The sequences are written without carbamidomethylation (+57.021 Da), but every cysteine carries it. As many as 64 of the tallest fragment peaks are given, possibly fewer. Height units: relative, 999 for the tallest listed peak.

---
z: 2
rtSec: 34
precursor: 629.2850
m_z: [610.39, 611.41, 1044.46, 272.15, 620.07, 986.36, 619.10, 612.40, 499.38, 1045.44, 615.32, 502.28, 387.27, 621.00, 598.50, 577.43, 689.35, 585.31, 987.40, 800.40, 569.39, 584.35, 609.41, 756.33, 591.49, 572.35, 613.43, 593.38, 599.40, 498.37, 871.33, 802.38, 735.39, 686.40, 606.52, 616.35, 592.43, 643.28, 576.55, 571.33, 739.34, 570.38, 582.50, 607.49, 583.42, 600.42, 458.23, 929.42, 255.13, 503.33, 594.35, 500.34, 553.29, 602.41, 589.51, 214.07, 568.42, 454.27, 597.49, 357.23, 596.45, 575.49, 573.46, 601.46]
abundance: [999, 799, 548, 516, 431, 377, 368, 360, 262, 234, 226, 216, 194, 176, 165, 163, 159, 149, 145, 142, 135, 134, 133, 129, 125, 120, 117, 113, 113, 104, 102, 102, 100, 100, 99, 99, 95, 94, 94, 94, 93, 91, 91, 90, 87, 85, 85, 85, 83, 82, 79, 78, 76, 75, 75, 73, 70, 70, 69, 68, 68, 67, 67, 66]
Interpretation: NVDENAIDDPR [99%]
Modified residues: none
Formula: C50H80N16O22
Theoretical neutral mass: 1256.5633 Da
Explained intensity: 39%
Observed mass: 1256.555 Da
Identified fragments: 1044.46 -> y9; 272.15 -> y2; 620.07 -> p-H2O²⁺; 986.36 -> b9; 1045.44 -> y9 M+1; 615.32 -> y5; 502.28 -> y4; 387.27 -> y3; 987.40 -> b9 M+1; 800.40 -> y7; 756.33 -> b7; 572.35 -> y10²⁺ or b5; 871.33 -> b8; 686.40 -> y6; 616.35 -> y5 M+1; 643.28 -> b6; 739.34 -> b7-NH3; 458.23 -> b4; 929.42 -> y8; 255.13 -> y2-NH3; 503.33 -> y4 M+1; 214.07 -> b2

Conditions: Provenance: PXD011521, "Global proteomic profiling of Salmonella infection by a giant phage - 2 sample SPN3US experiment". Digested with trypsin. Instrument: LTQ Orbitrap Velos. Expect fragment mass errors of up to 0.5 m/z.